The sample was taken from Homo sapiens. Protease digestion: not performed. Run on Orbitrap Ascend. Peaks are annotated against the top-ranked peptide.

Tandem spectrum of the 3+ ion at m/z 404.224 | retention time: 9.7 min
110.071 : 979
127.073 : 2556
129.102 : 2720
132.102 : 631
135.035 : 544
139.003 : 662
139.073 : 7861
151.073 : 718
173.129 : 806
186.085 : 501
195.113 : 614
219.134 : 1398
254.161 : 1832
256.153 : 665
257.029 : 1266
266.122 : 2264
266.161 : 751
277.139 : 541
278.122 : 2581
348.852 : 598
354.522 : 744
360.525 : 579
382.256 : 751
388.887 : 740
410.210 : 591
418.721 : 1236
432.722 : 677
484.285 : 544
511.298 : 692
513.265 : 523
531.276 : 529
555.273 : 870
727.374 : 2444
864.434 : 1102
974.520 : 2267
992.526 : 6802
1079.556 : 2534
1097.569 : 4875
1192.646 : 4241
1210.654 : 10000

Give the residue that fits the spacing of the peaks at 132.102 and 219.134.
Gap: 87.032 | Match: serine (S) | Residue mass: 87.032

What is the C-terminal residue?
L/I = leucine or isoleucine.

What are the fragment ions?
y1 +L 132.102, y2 +S 219.134, y4 +HK 484.285, y7^3 +ETD 277.139, b2 +RP 254.161, b3 +K 382.256, b4 +E 511.298, b4^2 256.153, b6 +TD 727.374, b7 +H 864.434, b7^2 432.722, b8 +K 992.526, b9 +S 1079.556, b8-H2O 974.520, b9-H2O^2 531.276, prec 1210.654, H immonium 110.071

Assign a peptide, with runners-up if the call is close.
RPKETDHKSL (99%)